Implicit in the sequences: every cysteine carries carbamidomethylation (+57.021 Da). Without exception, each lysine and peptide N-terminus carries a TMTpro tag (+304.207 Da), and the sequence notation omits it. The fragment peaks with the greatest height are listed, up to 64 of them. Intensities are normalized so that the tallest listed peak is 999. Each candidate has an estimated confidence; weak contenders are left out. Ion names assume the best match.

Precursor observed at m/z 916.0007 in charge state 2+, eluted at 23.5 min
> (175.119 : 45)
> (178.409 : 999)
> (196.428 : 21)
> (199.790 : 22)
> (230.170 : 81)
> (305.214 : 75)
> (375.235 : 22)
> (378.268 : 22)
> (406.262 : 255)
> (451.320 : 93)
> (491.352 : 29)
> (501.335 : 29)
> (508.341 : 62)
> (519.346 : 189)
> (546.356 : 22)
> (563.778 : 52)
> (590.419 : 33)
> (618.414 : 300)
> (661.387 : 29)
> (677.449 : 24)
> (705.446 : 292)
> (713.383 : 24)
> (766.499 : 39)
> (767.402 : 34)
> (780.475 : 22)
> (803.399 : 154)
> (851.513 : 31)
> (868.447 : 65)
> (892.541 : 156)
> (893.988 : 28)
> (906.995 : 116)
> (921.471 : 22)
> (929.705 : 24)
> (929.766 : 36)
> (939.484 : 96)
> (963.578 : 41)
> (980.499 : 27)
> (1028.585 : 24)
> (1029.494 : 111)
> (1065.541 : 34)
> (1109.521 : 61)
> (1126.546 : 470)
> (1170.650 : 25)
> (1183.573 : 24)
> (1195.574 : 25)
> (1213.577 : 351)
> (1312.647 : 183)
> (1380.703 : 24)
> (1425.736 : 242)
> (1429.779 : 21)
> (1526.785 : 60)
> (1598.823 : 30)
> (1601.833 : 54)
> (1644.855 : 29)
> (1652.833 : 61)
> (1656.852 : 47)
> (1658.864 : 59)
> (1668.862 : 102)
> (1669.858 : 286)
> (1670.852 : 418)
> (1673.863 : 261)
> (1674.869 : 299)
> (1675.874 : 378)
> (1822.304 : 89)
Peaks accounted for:
- 175.119: y1 +R
- 375.235: y3 +IS
- 803.399: y7
- 1029.494: y9 +PE
- 1126.546: y10 +P
- 563.778: y10++
- 1213.577: y11 +S
- 1312.647: y12 +V
- 1425.736: y13 +L
- 406.262: b1 +T
- 519.346: b2 +L
- 618.414: b3 +V
- 705.446: b4 +S
- 1028.585: b7 +PPE
- 1109.521: y10-NH3
- 1195.574: y11-H2O
- 501.335: b2-H2O
- 378.268: a1
- 491.352: a2
- 590.419: a3
- 677.449: a4
- 906.995: prec-H2O++
- 305.214: cleaved tag
Assignment: TLVSPPEGNQEISR (prob. 0.99)
Elemental formula: C72[13C]7H132N20[15N]2O27 | Calculated mass: 1829.9808 Da | Mass error: +3.3 ppm | Matched intensity: 42% | Specificity: one end was not made by the enzyme | Order not shown by the fragments: P6-E7, G8-E11, I12-S13

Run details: The material is from Homo sapiens. Sample details: strain: HCT116; material: cell lysate; extract: soluble fraction after 48-58 °C heat gradient; multiplexed treatments: water control, O-acetyl-ADP-ribose, ADP-ribose, nicotinamide, NAD, AMP (1 mM each). Proteolysis was carried out with trypsin. Fragment spectra were generated by HCD and measured on Orbitrap Fusion Lumos.